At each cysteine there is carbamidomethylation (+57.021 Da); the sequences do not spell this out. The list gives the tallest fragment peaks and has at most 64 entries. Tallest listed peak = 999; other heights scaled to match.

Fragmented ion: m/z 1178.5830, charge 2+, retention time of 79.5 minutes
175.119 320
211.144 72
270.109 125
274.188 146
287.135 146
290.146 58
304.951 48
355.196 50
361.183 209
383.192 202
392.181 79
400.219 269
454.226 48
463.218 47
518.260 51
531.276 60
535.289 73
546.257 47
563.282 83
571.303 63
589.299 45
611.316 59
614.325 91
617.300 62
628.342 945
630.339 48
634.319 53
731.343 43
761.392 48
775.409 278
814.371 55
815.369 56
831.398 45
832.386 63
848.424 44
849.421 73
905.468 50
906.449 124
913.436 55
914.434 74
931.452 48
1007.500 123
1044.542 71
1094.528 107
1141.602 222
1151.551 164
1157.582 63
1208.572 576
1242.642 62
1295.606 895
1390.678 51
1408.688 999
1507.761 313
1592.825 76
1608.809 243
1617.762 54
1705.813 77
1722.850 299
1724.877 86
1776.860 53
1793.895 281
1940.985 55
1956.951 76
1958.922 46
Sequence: (carb)-KDLYANTVLSGGSTMFPGIADR (favoured); else K(carb)DLYANTVLSGGSTMFPGIADR (outside chance)
Observed mass: 2355.151 Da
Peak labels (top candidate):
mz,ion
1408.688,y14
628.342,y6
1295.606,y13
1208.572,y12
175.119,y1
1507.761,y15
1722.850,y17
1793.895,y18
775.409,y7
400.219,b3
1608.809,y16
361.183,y3
383.192,b3-NH3
1151.551,y11
287.135,b2
270.109,b2-NH3
906.449,y8
1007.500,y9
1094.528,y10
563.282,b4
392.181,internal-DLY
1705.813,y17-NH3
1956.951,y19
535.289,a4
1044.542,b9-NH3
832.386,b7-NH3
617.300,b5-NH3
611.316,y6-NH3
290.146,y2
913.436,b17 2+
634.319,b5
1776.860,y18-NH3
1390.678,y14-H2O
931.452,b8-NH3
454.226,internal-PGIAD
463.218,internal-DLYA
546.257,b4-NH3
831.398,b7-H2O
731.343,b6-NH3

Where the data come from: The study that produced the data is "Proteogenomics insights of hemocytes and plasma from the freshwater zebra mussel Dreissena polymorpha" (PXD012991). Species of origin: Dreissena polymorpha. Peptides were produced with trypsin as the protease. Acquisition was done on Q Exactive.